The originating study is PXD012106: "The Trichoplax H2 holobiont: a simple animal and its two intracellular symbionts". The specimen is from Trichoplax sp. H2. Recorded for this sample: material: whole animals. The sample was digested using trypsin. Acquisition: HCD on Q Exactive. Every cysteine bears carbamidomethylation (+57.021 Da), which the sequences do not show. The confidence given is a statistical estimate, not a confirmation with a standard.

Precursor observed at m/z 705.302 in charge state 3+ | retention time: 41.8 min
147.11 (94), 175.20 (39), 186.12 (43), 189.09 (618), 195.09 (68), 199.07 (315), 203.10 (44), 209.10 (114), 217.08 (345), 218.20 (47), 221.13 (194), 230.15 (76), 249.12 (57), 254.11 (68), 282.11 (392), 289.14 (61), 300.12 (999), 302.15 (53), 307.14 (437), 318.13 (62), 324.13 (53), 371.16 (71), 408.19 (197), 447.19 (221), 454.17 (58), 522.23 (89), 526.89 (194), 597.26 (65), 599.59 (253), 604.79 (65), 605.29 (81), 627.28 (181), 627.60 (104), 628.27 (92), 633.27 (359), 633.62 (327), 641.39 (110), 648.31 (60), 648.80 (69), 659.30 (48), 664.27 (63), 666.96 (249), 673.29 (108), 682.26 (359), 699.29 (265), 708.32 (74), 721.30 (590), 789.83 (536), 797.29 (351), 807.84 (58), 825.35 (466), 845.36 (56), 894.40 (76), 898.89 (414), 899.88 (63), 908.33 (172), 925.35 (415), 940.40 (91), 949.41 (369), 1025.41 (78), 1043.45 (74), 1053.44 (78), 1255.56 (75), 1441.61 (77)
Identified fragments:
147.11,y1
189.09,a2
195.09,internal HG
199.07,b2-H2O
209.10,internal AH
217.08,b2
221.13,internal TF-CO
230.15,internal TK
249.12,internal TF
300.12,b3-H2O
307.14,y2
318.13,b3
324.13,internal HGE
408.19,y3
447.19,b4-H2O
454.17,y7-H2O^2
522.23,y4
599.59,y15^3
628.27,y10^2
633.27,y16^3
659.30,b12^2
666.96,y17^3
673.29,b6
682.26,y5
699.29,p-H2O^3
721.30,y12^2
789.83,y13^2
797.29,y6
825.35,y14^2
898.89,y15^2
908.33,y7-NH3
925.35,y7
940.40,y16-H2O^2
949.41,y16^2
1043.45,b10-H2O
1053.44,y8
1255.56,y10
1441.61,y12
Candidate: DTTFAHGETTKQDCNTCK
Posterior probability: 99%
Modifications: only the fixed ones
Monoisotopic mass: 2112.8841 Da
Intensity explained: 79%
Bonds covered: 15 of 17
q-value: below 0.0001